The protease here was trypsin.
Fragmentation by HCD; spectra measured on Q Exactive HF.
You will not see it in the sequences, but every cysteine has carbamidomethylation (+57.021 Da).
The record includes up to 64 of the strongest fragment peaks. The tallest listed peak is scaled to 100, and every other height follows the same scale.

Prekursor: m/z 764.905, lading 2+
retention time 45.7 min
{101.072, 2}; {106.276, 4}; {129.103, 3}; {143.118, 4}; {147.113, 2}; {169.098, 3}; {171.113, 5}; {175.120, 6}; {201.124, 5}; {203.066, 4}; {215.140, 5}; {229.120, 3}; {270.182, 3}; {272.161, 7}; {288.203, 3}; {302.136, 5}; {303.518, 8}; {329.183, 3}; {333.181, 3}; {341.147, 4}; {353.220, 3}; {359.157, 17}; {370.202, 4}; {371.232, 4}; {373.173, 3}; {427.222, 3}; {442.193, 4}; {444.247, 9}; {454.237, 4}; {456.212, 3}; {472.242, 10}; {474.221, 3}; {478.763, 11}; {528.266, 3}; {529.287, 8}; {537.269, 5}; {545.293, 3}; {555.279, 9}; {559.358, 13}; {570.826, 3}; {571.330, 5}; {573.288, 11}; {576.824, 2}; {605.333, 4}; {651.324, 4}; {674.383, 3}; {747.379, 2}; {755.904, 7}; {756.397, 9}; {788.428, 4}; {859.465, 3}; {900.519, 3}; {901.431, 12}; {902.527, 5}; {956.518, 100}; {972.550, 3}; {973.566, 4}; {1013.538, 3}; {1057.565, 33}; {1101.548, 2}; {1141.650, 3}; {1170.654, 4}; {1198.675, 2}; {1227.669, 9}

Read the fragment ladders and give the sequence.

The neutral mass calculated from the precursor m/z 764.905 and charge 2+ is 1527.795 Da.

Series: y; read from: C-terminus; start: water plus a proton (19.018):
y1 175.120: +156.102 = R
y2 288.203: +113.083 = L/I
y(n) 559.358: +271.155 = an open gap
y(n) 674.383: +115.025 = D
y(n) 788.428: +114.045 = N
y(n) 859.465: +71.037 = A
y(n) 956.518: +97.053 = P
y(n) 1057.565: +101.047 = T
y(n) 1170.654: +113.089 = L/I
y(n) 1227.669: +57.015 = G
From the last y ion up to MH+: 301.13 = an open gap

b-ion series, N-terminus onward, starting at 1.007 (a proton):
b2 203.066: +202.059 = maybe A + M, or D + S; order not shown
b3 302.136: +99.070 = V
b4 359.157: +57.021 = G
b5 472.242: +113.085 = L/I
b6 573.288: +101.046 = T

So far the sequence reads [gap 202.059]VGLTPAND[gap 271.155]LR, with masses in place of the unread parts. L is written for L/I.

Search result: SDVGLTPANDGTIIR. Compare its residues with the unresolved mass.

- SD: calculated 202.059, observed 202.059
- GTI: calculated 271.153, observed 271.155
Its calculated mass is 1527.789 Da, and the precursor gives 1527.795.

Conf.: 99%
Fragment matches:
143.118,GL-CO internal
169.098,PA internal
171.113,GL internal
175.120,y1
203.066,b2
215.140,LT internal
270.182,VGL internal
272.161,GLT internal
288.203,y2
302.136,b3
341.147,b4-H2O
359.157,b4
371.232,VGLT internal
444.247,a5
472.242,b5
478.763,y9++
529.287,y10++
545.293,a6
555.279,b6-H2O
559.358,y5
573.288,b6
576.824,y11-H2O++
605.333,y12-H2O++
674.383,y6
755.904,precursor-H2O++
756.397,precursor-NH3++
788.428,y7
859.465,y8
956.518,y9
1057.565,y10
1170.654,y11
1227.669,y12